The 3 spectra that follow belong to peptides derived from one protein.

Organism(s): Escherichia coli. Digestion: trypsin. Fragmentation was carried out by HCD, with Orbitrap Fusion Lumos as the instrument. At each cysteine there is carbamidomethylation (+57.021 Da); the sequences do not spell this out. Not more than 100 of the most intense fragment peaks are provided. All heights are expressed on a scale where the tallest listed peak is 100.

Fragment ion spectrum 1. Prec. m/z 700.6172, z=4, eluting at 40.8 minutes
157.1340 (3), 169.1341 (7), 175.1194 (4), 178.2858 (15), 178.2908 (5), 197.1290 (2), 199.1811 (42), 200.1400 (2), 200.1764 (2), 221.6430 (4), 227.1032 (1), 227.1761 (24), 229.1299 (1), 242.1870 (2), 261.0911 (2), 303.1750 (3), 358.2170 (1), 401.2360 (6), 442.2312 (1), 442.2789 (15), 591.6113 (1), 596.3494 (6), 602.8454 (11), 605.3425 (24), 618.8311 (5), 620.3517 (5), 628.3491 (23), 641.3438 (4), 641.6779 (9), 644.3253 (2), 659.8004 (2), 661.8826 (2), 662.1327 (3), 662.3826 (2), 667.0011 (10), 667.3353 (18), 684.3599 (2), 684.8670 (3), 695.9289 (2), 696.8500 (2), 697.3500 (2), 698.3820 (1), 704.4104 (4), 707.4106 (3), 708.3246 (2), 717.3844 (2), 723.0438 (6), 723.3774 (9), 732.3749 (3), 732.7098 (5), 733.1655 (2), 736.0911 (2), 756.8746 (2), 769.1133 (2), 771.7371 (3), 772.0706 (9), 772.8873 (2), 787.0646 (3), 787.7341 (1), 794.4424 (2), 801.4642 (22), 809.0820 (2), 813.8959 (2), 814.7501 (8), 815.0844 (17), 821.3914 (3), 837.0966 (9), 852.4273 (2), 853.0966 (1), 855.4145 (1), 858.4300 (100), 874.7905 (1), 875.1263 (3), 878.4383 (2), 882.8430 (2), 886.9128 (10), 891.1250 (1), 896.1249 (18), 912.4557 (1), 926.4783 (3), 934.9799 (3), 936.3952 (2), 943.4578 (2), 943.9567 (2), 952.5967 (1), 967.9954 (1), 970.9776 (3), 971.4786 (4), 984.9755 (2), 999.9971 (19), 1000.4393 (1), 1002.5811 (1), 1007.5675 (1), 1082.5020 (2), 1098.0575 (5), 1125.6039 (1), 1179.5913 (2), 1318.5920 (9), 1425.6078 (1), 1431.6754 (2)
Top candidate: IIMEYLDERFPHPPLM(+15.99)PVYPVAR [99%]
Peak identities: 175.1194: y1 | 442.2789: y4 | 221.6430: y4++ | 605.3425: y5 | 303.1750: y5++ | 704.4104: y6 | 801.4642: y7 | 401.2360: y7++ | 628.3491: y11++ | 641.3438: y16+++ | 717.3844: y18+++ | 771.7371: y19+++ | 814.7501: y20+++ | 858.4300: y21+++ | 896.1249: y22+++ | 227.1761: b2 | 358.2170: b3 | 878.4383: b7 | 772.8873: b12++ | 926.4783: b15++ | 999.9971: b16++ | 667.0011: b16+++ | 1098.0575: b18++ | 732.3749: b18+++ | 1179.5913: b19++ | 229.1299: y2-NH3 | 596.3494: y11-CH4SO++ | 199.1811: a2 | 169.1341: int PV-CO | 197.1290: int PV | 261.0911: int ME | 641.6779: y16+++ iso1 | 667.3353: b16+++ iso1 | 732.7098: b18+++ iso1 | 772.0706: y19+++ iso1 | 815.0844: y20+++ iso1

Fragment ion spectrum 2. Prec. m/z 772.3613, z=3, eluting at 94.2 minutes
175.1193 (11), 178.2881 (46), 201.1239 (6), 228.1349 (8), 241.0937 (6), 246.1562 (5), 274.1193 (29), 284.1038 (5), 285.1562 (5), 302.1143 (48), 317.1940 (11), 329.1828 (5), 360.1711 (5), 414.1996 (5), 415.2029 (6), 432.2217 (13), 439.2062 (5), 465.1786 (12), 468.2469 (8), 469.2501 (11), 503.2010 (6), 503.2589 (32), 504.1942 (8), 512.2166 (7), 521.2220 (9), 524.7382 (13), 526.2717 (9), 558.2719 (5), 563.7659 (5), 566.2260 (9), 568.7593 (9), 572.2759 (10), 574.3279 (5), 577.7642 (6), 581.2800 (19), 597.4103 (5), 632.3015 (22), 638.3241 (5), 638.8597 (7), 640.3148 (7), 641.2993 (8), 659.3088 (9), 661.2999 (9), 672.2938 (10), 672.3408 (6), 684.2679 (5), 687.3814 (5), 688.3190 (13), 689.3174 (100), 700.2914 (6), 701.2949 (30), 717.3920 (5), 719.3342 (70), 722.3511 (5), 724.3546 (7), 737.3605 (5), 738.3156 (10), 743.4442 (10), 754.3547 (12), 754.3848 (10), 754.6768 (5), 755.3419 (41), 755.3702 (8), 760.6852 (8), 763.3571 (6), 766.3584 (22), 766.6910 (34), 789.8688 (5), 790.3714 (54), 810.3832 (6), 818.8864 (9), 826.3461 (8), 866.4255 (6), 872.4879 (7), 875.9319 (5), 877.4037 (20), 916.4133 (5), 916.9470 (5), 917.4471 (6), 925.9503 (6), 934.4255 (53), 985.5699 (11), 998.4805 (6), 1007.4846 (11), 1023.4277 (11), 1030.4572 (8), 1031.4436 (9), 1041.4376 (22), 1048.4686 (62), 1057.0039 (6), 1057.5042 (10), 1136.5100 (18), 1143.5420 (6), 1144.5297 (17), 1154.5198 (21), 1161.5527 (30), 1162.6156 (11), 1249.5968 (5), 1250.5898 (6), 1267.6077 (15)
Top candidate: DWYTLM(+15.99)NTIINGSASEADAAR [99%]
Peak identities: 175.1193: y1 | 246.1562: y2 | 317.1940: y3 | 432.2217: y4 | 503.2589: y5 | 632.3015: y6 | 719.3342: y7 | 360.1711: y7++ | 790.3714: y8 | 877.4037: y9 | 439.2062: y9++ | 934.4255: y10 | 1048.4686: y11 | 524.7382: y11++ | 1161.5527: y12 | 581.2800: y12++ | 818.8864: y16++ | 925.9503: y18++ | 1007.4846: y19++ | 302.1143: b2 | 465.1786: b3 | 566.2260: b4 | 826.3461: b6 | 1041.4376: b8 | 1154.5198: b9 | 1267.6077: b10 | 916.4133: y10-H2O | 1030.4572: y11-H2O | 1031.4436: y11-NH3 | 1143.5420: y12-H2O | 1144.5297: y12-NH3 | 572.2759: y12-H2O++ | 866.4255: y17-H2O++ | 916.9470: y18-H2O++ | 917.4471: y18-NH3++ | 998.4805: y19-H2O++ | 284.1038: b2-H2O | 661.2999: b5-H2O | 1023.4277: b8-H2O | 1136.5100: b9-H2O | 1249.5968: b10-H2O | 1250.5898: b10-NH3 | 274.1193: a2 | 766.3584: p-H2O+++ | 766.6910: p-NH3+++ | 228.1349: int IN | 285.1562: int ING | 329.1828: int NTI

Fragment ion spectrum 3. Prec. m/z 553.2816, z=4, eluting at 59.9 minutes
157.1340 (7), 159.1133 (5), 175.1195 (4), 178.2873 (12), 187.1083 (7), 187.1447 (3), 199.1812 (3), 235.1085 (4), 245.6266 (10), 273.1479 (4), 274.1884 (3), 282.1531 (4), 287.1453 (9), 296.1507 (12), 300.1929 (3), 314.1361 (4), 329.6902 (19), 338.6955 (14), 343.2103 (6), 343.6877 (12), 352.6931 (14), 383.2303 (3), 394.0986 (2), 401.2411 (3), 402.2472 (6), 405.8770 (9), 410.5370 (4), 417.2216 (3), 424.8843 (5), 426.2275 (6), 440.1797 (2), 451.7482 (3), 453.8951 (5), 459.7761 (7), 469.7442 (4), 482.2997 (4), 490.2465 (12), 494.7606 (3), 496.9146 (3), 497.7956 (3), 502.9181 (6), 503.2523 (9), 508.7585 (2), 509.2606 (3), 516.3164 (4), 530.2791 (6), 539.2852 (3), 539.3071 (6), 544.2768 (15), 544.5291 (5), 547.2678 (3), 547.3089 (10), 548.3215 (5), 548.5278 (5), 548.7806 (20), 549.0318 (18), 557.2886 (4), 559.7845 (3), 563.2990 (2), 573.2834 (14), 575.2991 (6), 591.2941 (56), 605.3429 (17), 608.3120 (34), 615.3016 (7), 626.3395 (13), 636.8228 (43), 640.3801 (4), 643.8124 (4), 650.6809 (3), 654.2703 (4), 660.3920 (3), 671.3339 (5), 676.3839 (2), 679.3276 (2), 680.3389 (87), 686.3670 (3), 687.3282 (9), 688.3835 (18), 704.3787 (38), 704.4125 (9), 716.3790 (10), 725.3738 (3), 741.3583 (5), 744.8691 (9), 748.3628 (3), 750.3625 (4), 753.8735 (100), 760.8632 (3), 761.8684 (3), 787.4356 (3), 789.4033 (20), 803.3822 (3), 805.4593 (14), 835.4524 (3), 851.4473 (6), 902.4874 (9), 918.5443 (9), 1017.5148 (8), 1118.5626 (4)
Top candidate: RSVM(+15.99)TLFSGPTDIYSHQVR [99%]
Peak identities: 175.1195: y1 | 274.1884: y2 | 402.2472: y3 | 539.3071: y4 | 626.3395: y5 | 789.4033: y6 | 902.4874: y7 | 451.7482: y7++ | 1017.5148: y8 | 509.2606: y8++ | 1118.5626: y9 | 559.7845: y9++ | 608.3120: y10++ | 405.8770: y10+++ | 636.8228: y11++ | 424.8843: y11+++ | 680.3389: y12++ | 453.8951: y12+++ | 753.8735: y13++ | 502.9181: y13+++ | 343.2103: b3 | 490.2465: b4 | 245.6266: b4++ | 591.2941: b5 | 296.1507: b5++ | 704.3787: b6 | 352.6931: b6++ | 851.4473: b7 | 426.2275: b7++ | 469.7442: b8++ | 671.3339: y12-H2O++ | 744.8691: y13-H2O++ | 573.2834: b5-H2O | 287.1453: b5-H2O++ | 640.3801: b6-CH4SO | 686.3670: b6-H2O | 343.6877: b6-H2O++ | 417.2216: b7-H2O++ | 563.2990: a5 | 676.3839: a6 | 548.7806: p-H2O++++ | 549.0318: p-NH3++++ | 159.1133: int SV-CO | 187.1083: int SV | 235.1085: int FS | 314.1361: int PTD | 503.2523: y13+++ iso1

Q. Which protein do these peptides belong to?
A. Stringent starvation protein A (sspA, P0ACA5).

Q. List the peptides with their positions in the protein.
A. RSVMTLFSGPTDIYSHQVR (8-26), IIMEYLDERFPHPPLMPVYPVAR (74-96), DWYTLMNTIINGSASEADAAR (109-129).

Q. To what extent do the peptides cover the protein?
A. The protein has 212 residues and they cover 63 of them (30%).